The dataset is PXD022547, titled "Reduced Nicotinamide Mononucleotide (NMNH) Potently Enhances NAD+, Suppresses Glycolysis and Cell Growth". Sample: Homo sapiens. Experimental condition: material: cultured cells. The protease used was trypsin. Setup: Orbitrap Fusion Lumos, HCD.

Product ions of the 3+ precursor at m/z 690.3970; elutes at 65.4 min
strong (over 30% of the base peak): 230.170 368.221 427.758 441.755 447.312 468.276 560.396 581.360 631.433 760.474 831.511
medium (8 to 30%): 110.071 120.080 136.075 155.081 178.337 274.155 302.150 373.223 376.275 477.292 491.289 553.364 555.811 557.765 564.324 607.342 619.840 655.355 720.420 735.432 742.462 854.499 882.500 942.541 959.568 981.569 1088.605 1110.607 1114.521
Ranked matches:
* [TMT6plex]-THLPGFVEQAEALK[TMT6plex]A, very strong, 99%
Modified residues: a TMT 6/10/11-plex tag on the N-terminus and a TMT 6/10/11-plex tag on K14 | Precursor mass error: -1.5 ppm | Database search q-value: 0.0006 | Taxon: Homo sapiens | Neutral mass: 2068.169 Da
Peak annotations: 110.07 immonium H | 120.08 immonium F | 155.08 int PG | 230.17 whole tag | 302.15 int PGF | 368.22 b(5)(2+) | 441.76 b(6)(2+) | 447.31 y(2) | 468.28 b(2) | 491.29 b(7)(2+) | 553.36 a(3) | 555.81 b(8)(2+) | 560.40 y(3) | 581.36 b(3) | 619.84 b(9)(2+) | 631.43 y(4) | 655.36 b(10)(2+) | 735.43 b(5) | 742.46 y(5)-H2O | 760.47 y(5) | 831.51 y(6) | 882.50 b(6) | 942.54 y(7)-NH3 | 959.57 y(7) | 981.57 b(7) | 1088.61 y(8) | 1110.61 b(8)